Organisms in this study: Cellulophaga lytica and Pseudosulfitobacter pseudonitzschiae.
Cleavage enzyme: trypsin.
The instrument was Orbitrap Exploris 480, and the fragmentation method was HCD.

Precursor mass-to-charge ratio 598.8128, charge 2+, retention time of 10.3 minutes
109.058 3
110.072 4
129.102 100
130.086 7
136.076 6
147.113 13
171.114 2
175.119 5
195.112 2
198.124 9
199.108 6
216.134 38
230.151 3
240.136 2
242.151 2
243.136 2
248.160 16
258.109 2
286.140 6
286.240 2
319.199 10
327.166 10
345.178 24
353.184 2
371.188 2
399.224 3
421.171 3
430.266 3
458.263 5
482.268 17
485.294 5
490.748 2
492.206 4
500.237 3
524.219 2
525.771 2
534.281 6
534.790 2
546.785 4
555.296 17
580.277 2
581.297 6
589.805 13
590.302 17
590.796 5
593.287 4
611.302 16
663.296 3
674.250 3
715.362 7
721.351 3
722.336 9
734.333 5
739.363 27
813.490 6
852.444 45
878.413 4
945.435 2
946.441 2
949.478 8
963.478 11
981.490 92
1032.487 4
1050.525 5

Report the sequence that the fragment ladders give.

A neutral mass of 1195.611 Da follows from the precursor at m/z 598.8128 with charge 2+.

Stepping through the y ions from the C-terminus, beginning from water plus a proton (19.018):
y1 147.113: +128.095 = K
y2 248.160: +101.047 = T
y3 319.199: +71.039 = A
y4 482.268: +163.069 = Y
y5 611.302: +129.034 = E
y6 739.363: +128.061 = Q
y7 852.444: +113.081 = L/I
y8 981.490: +129.046 = E
The gap from the last y ion to the whole peptide (MH+) is 215.13, which corresponds to tentatively K + S, order unknown

b series, N-terminal end first, starting from the mass of a proton (1.007):
b2 216.134: +215.127 = tentatively K + S, order unknown
b3 345.178: +129.044 = E
b4 458.263: +113.085 = L/I
b6 715.362: +257.099 = tentatively A + W, or E + Q, order unknown
b7 878.413: +163.051 = Y
Whole peptide (MH+, less water) minus the last b ion: 300.19 = a stretch that the mass alone does not identify

Reading, N- to C-terminus: [gap 215.127]ELQEYATK (unresolved stretches are given as masses). L stands for leucine or isoleucine, which have the same mass.

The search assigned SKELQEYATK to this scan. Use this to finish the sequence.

The gap of 215.127 is SK, calculated 215.127.
Peptide mass: 1195.608 Da (calculated).

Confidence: secure
Fragment assignments: 129.102 y1-18, 130.086 y1-17, 136.076 imm Y, 147.113 y1, 198.124 b2-18, 199.108 b2-17, 216.134 b2, 230.151 y2-18, 242.151 internal-LQ, 243.136 internal-EL, 248.160 y2, 258.109 internal-QE, 319.199 y3, 327.166 b3-18, 345.178 b3, 421.171 internal-QEY, 430.266 a4, 458.263 b4, 482.268 y4, 492.206 internal-QEYA, 500.237 internal-ELQE, 546.785 y9-17^2, 555.296 y9^2, 589.805 p-18^2, 590.302 p-17^2, 593.287 y5-18, 611.302 y5, 715.362 b6, 721.351 y6-18, 722.336 y6-17, 739.363 y6, 852.444 y7, 878.413 b7, 949.478 b8, 963.478 y8-18, 981.490 y8, 1032.487 b9-18, 1050.525 b9